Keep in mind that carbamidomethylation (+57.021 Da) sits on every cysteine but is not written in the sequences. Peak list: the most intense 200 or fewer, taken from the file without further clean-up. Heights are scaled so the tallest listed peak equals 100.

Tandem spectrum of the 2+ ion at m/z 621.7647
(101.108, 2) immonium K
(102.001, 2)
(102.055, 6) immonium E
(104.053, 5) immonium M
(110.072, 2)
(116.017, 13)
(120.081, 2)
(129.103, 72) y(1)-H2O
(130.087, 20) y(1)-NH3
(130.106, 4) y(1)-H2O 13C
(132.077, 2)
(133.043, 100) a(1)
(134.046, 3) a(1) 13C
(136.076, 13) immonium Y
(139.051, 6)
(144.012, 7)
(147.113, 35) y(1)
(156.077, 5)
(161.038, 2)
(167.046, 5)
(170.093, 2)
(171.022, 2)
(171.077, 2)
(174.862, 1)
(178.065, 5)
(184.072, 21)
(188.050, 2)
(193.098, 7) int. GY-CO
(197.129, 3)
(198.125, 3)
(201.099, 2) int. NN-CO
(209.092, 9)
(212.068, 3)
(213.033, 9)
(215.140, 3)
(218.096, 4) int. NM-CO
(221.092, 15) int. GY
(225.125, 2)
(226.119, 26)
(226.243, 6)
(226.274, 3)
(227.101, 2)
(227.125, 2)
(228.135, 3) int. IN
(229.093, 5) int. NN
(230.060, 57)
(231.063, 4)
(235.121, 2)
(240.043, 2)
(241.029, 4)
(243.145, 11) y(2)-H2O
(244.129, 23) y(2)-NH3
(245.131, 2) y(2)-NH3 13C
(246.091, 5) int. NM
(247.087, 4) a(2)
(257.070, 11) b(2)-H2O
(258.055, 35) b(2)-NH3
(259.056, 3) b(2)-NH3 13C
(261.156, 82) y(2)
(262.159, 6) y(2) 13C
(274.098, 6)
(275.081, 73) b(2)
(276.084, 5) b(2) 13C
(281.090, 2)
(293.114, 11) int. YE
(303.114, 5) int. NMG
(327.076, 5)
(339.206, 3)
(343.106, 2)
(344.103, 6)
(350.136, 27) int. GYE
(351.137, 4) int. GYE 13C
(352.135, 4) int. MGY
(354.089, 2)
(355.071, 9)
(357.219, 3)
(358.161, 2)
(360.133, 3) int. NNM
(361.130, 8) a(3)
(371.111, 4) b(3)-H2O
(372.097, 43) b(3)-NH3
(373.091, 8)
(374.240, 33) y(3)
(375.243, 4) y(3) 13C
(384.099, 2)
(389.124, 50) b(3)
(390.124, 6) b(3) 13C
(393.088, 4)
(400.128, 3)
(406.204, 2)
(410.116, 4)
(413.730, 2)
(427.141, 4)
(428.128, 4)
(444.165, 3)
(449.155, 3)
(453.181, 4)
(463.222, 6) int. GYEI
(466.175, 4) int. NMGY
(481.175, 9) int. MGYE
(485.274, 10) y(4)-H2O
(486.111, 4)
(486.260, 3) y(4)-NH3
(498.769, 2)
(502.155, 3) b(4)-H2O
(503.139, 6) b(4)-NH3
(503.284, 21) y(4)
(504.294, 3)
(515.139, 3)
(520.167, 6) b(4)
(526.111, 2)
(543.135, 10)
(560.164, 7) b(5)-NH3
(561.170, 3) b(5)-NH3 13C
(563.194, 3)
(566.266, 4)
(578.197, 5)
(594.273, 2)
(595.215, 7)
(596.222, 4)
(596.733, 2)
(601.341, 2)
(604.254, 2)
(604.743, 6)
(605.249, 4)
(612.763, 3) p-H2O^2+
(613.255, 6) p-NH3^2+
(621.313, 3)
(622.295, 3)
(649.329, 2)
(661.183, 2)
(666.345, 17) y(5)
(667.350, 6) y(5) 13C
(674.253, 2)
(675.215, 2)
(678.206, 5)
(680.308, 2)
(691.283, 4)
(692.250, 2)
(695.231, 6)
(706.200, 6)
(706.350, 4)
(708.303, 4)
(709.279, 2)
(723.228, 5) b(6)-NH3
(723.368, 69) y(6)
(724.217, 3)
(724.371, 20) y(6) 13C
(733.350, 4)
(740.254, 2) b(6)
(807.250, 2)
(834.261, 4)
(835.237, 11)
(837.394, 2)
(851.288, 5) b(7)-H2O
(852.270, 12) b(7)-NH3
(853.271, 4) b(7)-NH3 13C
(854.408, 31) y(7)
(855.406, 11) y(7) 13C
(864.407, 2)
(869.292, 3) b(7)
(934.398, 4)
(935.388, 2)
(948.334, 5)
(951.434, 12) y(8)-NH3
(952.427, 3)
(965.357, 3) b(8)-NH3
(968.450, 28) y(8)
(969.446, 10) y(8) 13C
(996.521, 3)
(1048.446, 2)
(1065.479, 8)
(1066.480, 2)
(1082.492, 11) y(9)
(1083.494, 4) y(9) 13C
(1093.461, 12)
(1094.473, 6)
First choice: CNNMGYEINK
Match probability: 99%
PTMs: only the fixed ones | Elemental formula: C50H79N15O18S2 | Calculated mass: 1241.5169 Da | Mass error: -1.6 ppm | Matched intensity: 69% | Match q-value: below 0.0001

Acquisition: Proteins were proteolysed with trypsin. Analysis was carried out on Orbitrap Exploris 480.